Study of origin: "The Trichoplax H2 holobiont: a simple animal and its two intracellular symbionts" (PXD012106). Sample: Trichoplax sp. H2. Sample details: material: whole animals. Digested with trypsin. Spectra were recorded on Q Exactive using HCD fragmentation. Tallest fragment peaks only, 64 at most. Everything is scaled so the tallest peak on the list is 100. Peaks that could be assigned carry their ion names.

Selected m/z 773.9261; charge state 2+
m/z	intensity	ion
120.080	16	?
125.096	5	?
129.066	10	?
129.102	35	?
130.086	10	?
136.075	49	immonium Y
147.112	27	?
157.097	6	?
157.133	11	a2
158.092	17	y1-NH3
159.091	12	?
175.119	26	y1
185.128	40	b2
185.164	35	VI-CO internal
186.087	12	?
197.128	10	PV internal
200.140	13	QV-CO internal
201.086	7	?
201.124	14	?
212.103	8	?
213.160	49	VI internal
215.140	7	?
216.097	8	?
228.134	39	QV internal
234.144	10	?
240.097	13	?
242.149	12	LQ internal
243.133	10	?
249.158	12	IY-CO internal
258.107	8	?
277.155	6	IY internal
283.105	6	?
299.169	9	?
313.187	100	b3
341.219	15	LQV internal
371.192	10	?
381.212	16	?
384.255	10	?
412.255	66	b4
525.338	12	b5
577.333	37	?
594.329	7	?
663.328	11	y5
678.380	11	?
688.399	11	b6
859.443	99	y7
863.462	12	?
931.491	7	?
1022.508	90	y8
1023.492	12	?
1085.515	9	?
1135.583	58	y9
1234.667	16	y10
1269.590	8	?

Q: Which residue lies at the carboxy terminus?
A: Residue: arginine (R).

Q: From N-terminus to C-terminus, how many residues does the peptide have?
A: 13 residues in total.

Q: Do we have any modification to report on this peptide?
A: Yes, as follows: carbamidomethylation on C10.

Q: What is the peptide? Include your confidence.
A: ALQVIYPVSC[Carbamidomethyl]QLR
Reliability: 99%

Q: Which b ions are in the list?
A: b2, b3, b4, b5 and b6.

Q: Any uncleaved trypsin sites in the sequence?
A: The peptide contains none.

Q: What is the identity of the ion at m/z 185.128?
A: m/z 185.128 is labelled b2, which refers to the first 2 residues (AL), charge 1+.

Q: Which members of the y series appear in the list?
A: y1, y5, y7, y8, y9 and y10.